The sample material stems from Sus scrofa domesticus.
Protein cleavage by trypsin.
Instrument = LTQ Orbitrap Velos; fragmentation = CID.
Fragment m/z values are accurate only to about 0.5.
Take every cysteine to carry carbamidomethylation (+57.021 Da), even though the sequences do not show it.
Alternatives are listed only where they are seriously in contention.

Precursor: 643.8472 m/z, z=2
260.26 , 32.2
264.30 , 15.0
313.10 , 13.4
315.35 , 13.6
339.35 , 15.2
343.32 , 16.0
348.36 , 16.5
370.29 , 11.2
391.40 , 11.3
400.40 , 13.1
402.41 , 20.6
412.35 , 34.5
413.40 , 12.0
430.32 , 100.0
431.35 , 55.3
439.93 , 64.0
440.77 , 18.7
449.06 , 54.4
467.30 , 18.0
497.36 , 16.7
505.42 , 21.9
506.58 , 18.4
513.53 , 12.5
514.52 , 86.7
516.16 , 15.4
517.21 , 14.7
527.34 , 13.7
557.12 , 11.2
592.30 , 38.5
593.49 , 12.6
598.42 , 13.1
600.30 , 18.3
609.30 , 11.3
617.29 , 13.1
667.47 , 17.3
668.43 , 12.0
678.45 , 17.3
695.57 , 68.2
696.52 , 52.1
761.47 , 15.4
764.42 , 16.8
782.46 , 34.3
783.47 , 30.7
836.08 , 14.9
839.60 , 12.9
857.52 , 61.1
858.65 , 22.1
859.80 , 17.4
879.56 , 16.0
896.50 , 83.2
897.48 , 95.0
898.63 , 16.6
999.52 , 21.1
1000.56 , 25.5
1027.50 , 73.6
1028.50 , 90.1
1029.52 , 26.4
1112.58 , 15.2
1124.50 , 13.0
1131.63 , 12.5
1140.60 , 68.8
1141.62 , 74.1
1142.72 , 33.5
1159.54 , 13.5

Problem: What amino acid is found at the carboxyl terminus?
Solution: K, lysine.

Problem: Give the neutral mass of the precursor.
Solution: 1285.680 Da, the result of (m/z minus 1.00728) times 2.

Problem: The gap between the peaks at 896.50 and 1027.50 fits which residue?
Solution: The spacing comes out at 131.00. That corresponds to methionine (M), residue mass 131.04.

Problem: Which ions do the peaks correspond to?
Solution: 260.26 y2, 315.35 a3, 343.32 b3, 348.36 b7^2, 391.40 y3, 412.35 b4-H2O, 413.40 b4-H2O 13C, 430.32 b4, 505.42 y4, 514.52 b10^2, 527.34 b5, 592.30 y5, 593.49 y5 13C, 667.47 a7, 678.45 b7-NH3, 695.57 b7, 764.42 b8-H2O, 782.46 b8, 857.52 y8, 858.65 y8 13C, 879.56 b9-NH3, 896.50 b9, 999.52 a10, 1027.50 b10, 1140.60 b11

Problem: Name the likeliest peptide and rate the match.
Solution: RSVSPPASNMLK [0.99]

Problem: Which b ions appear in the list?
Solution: b3, b4, b5, b7, b8, b9, b10 and b11.

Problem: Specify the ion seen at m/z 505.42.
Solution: m/z 505.42: y4, the last 4 residues (NMLK), charge 1+.

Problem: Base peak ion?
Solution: The identity of the m/z 430.32 peak is b4: the first 4 residues (RSVS), charge 1+.

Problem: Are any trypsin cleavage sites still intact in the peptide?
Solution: Yes, 1: after R1.